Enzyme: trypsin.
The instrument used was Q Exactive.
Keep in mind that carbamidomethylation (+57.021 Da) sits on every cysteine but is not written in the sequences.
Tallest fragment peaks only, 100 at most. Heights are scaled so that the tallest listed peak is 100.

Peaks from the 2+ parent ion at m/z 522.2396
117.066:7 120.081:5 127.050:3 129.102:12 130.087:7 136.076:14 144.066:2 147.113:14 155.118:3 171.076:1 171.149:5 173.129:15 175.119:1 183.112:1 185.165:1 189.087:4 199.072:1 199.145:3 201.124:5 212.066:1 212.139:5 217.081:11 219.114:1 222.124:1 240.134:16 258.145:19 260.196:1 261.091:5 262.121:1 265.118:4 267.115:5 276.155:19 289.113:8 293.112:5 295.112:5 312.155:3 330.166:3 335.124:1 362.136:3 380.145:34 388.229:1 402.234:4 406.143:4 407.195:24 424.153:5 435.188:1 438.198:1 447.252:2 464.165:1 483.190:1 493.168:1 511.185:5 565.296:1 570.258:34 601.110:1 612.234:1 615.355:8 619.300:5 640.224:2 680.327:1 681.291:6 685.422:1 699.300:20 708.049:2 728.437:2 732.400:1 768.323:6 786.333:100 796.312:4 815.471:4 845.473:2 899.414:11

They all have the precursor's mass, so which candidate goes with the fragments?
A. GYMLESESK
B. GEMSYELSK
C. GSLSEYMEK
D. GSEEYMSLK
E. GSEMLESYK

GSLSEYMEK, option C. Matched b and y fragment ions: 2 for A, 1 for B, 9 for C, 3 for D and 2 for E.

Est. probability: 99%
Peak annotations:
y6 786.333
y4 570.258
int(SEY) 380.145
y3 407.195
y5 699.300
b3 258.145
y2 276.155
b3-H2O 240.134
int(SL-CO) 173.129
imm. Y 136.076
y1 147.113
y1-H2O 129.102
int(SE) 217.081
y7 899.414
y1-NH3 130.087
a2 117.066
y5-H2O 681.291
b7 768.323
int(SL) 201.124
int(YM-CO) 267.115
int(EYM) 424.153
int(ME) 261.091
int(YM) 295.112
int(EY) 293.112
int(SEYM) 511.185
int(EYM-H2O) 406.143
int(SE-CO) 189.087
int(EY-CO) 265.118
int(SEY-H2O) 362.136
int(LSE-H2O) 312.155
int(LSE) 330.166
b2-H2O 127.050
int(SL-H2O) 183.112
int(SE-H2O) 199.072